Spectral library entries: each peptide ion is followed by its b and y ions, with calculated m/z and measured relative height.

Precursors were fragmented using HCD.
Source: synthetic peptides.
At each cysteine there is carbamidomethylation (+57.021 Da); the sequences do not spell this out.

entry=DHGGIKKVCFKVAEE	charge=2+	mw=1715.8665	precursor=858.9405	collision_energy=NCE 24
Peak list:
148.060 / 20 = y1
253.093 / 150 = b2
277.103 / 30 = y2
310.115 / 30 = b3
348.140 / 30 = y3
367.136 / 30 = b4
447.209 / 50 = y4
480.220 / 100 = b5
575.304 / 40 = y5
608.315 / 60 = b6
635.840 / 180 = b11++
685.374 / 669 = b12++
720.893 / 490 = b13++
732.898 / 150 = y13++
736.410 / 40 = b7
785.414 / 709 = b14++
801.427 / 999 = y14++
835.478 / 60 = b8
882.403 / 70 = y7
981.471 / 40 = y8
1109.566 / 50 = y9
1270.672 / 60 = b11

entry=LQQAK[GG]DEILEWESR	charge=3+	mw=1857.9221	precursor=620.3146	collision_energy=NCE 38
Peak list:
175.119 / 220 = y1
242.150 / 380 = b2
262.151 / 599 = y2
289.140 / 20 = y4++
370.208 / 120 = b3
391.194 / 280 = y3
441.246 / 80 = b4
577.273 / 939 = y4
683.383 / 20 = b5
706.315 / 979 = y5
798.410 / 20 = b6
799.396 / 40 = b12++
819.400 / 999 = y6
927.453 / 70 = b7
932.484 / 240 = y7
1040.537 / 30 = b8
1061.526 / 150 = y8
1176.553 / 210 = y9
1418.691 / 30 = y10

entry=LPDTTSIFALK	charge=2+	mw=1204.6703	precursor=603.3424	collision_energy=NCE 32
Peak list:
147.113 / 140 = y1
211.144 / 80 = b2
260.197 / 90 = y2
326.171 / 50 = b3
331.234 / 80 = y3
427.219 / 20 = b4
478.302 / 130 = y4
546.800 / 999 = y10++
591.386 / 50 = y5
615.298 / 30 = b6
678.419 / 160 = y6
728.383 / 20 = b7
779.466 / 170 = y7
875.451 / 10 = b8
880.514 / 340 = y8
946.488 / 30 = b9
995.541 / 490 = y9
1092.594 / 170 = y10

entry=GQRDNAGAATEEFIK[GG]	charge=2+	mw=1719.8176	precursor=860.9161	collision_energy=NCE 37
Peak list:
186.087 / 20 = b2
261.156 / 999 = y1
342.188 / 40 = b3
374.240 / 340 = y2
421.199 / 30 = b9++
457.215 / 110 = b4
471.723 / 40 = b10++
571.258 / 90 = b5
642.295 / 70 = b6
699.317 / 120 = b7
770.354 / 210 = b8
841.391 / 220 = b9
942.439 / 100 = b10
1071.481 / 260 = b11
1200.524 / 569 = b12
1347.592 / 200 = b13

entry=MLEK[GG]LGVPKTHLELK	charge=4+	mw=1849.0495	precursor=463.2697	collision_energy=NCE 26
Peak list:
147.113 / 40 = y1
245.132 / 180 = b2
251.665 / 20 = y4++
260.197 / 120 = y2
308.660 / 20 = b4++
322.531 / 140 = y8+++
355.554 / 10 = y9+++
365.202 / 30 = b5++
370.719 / 20 = y6++
374.174 / 40 = b3
374.561 / 20 = y10+++
389.239 / 20 = y3
393.713 / 20 = b6++
412.255 / 20 = y11+++
434.766 / 90 = y7++
443.247 / 30 = b7++
483.293 / 999 = y8++
492.968 / 100 = y12+++
502.324 / 40 = y4
530.961 / 70 = b13+++
532.827 / 60 = y9++
535.982 / 320 = y13+++
561.338 / 400 = y10++
568.655 / 30 = b14+++
573.677 / 589 = y14+++
606.344 / 10 = b10++
616.312 / 50 = b4
617.880 / 160 = y11++
639.382 / 20 = y5
674.874 / 20 = b11++
729.396 / 30 = b5
731.416 / 20 = b12++
738.948 / 70 = y12++
740.430 / 90 = y6
786.418 / 60 = b6
803.470 / 40 = y13++
868.525 / 20 = y7
885.486 / 20 = b7
965.578 / 40 = y8

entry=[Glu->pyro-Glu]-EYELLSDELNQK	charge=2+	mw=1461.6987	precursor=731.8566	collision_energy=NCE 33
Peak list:
147.113 / 50 = y1
275.103 / 390 = b2
275.171 / 90 = y2
389.214 / 300 = y3
404.145 / 999 = b3
417.204 / 10 = y7++
502.298 / 110 = y4
517.229 / 370 = b4
630.313 / 70 = b5
631.341 / 140 = y5
717.345 / 20 = b6
746.368 / 180 = y6
833.400 / 919 = y7
946.484 / 410 = y8
1059.568 / 60 = y9

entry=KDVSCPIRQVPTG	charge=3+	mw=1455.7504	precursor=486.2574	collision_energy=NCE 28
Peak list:
177.087 / 50 = y2
244.129 / 20 = b2
274.140 / 190 = y3
430.230 / 10 = b4
478.753 / 30 = b8++
542.782 / 290 = b9++
590.260 / 40 = b5
592.316 / 999 = b10++
640.843 / 50 = b11++
657.368 / 20 = y6
691.366 / 60 = b12++

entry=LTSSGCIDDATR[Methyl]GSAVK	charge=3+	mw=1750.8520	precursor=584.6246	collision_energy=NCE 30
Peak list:
147.113 / 80 = y1
215.139 / 180 = b2
246.181 / 30 = y2
317.218 / 20 = y3
402.240 / 30 = y8++
459.754 / 30 = y9++
461.272 / 20 = y5
517.267 / 70 = y10++
573.809 / 110 = y11++
653.825 / 120 = y12++
682.335 / 300 = y13++
725.851 / 300 = y14++
732.436 / 20 = y7
769.367 / 999 = y15++
803.473 / 60 = y8
819.891 / 330 = y16++
918.500 / 60 = y9
1033.527 / 100 = y10
1146.611 / 40 = y11
1363.663 / 20 = y13

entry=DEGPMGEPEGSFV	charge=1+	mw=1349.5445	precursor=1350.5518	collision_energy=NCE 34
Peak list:
245.077 / 10 = b2
265.155 / 50 = y2
302.098 / 40 = b3
399.151 / 40 = b4
409.208 / 20 = y4
530.192 / 80 = b5
538.251 / 20 = y5
587.213 / 40 = b6
635.304 / 999 = y6
716.256 / 90 = b7
764.346 / 10 = y7
1049.461 / 20 = y10
1086.404 / 10 = b11
1106.482 / 20 = y11

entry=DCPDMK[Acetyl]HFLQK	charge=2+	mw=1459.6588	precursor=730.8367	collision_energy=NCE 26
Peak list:
147.113 / 60 = y1
275.171 / 60 = y2
276.065 / 210 = b2
388.255 / 50 = y3
487.268 / 40 = y7++
488.145 / 20 = b4
535.324 / 70 = y4
544.781 / 20 = y8++
593.308 / 999 = y9++
672.383 / 110 = y5
673.323 / 320 = y10++
789.291 / 20 = b6
842.488 / 70 = y6
926.349 / 30 = b7
973.529 / 70 = y7
1073.418 / 50 = b8
1088.556 / 50 = y8
1185.609 / 450 = y9
1314.561 / 50 = b10